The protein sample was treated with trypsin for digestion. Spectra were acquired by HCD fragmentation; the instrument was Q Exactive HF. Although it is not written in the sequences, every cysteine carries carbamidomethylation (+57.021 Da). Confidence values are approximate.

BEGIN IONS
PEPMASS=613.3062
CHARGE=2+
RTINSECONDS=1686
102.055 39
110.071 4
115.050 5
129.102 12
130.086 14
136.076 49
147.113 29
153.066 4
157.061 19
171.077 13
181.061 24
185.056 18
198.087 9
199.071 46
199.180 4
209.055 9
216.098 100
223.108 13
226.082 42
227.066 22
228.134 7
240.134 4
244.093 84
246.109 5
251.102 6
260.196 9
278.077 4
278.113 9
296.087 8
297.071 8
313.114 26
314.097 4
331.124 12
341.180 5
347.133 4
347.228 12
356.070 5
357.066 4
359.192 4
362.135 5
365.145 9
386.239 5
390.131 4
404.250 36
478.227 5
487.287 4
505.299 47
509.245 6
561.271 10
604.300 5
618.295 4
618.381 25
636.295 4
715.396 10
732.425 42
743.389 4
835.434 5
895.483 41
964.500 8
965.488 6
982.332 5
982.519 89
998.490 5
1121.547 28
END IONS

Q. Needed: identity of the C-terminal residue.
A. Lysine, i.e. K.

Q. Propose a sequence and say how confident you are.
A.
#1 NESYNLTGSIK (confidence 99%)

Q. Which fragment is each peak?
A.
a2	216.098
y9	982.519
b2	244.093
imm(Y)	136.076
y5	505.299
b2-H2O	226.082
y7	732.425
y8	895.483
imm(E)	102.055
y4	404.250
y1	147.113
b3-H2O	313.114
y6	618.381
b2-NH3	227.066
y1-NH3	130.086
internal SY-CO	223.108
y3	347.228
y1-H2O	129.102
b3	331.124
y7-NH3	715.396
y2	260.196
internal SYN	365.145
internal YN	278.113
y9-H2O	964.500
internal NL	228.134
internal SY	251.102
y9-NH3	965.488
internal SYNL	478.227
internal TGS	246.109
parent-H2O²⁺	604.300
y4-H2O	386.239
internal LTGS	359.192
b3-NH3	314.097
internal SYN-H2O	347.133
y5-H2O	487.287